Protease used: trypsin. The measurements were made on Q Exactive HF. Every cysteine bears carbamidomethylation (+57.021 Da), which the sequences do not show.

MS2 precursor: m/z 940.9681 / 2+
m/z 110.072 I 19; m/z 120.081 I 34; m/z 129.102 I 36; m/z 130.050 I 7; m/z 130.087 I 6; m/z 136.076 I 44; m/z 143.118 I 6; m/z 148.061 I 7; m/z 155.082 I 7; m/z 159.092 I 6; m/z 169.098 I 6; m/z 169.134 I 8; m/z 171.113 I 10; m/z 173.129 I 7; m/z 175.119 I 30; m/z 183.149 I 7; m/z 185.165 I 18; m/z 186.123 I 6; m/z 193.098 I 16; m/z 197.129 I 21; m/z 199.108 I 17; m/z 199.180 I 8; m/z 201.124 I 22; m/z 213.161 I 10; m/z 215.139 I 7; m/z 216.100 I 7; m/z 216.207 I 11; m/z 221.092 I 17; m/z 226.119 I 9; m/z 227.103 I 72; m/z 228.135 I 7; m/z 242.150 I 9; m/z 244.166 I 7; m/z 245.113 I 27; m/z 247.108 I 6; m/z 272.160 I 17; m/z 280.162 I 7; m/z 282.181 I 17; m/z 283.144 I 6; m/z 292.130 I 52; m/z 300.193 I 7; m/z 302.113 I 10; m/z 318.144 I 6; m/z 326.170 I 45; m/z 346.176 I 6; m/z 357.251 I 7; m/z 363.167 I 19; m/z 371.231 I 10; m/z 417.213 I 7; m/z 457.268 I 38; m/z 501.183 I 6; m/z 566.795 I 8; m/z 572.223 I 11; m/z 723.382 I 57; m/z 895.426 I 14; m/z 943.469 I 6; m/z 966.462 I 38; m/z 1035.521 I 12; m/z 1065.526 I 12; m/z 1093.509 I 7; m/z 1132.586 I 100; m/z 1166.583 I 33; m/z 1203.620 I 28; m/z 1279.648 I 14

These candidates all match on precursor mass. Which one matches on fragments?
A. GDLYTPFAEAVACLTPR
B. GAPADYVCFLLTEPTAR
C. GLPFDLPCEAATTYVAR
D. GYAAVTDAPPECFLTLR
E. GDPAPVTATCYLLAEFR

D, i.e. GYAAVTDAPPECFLTLR. b and y ions matched: 1 for A, 2 for B, 2 for C, 8 for D and 1 for E.

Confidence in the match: confident
Peak assignments:
120.08 → Imm-F
136.08 → Imm-Y
175.12 → y1
193.10 → a2
221.09 → b2
242.15 → int. AAV
272.16 → int. AVT
292.13 → b3
363.17 → b4
566.80 → y9²⁺
1035.52 → y8
1132.59 → y9
1203.62 → y10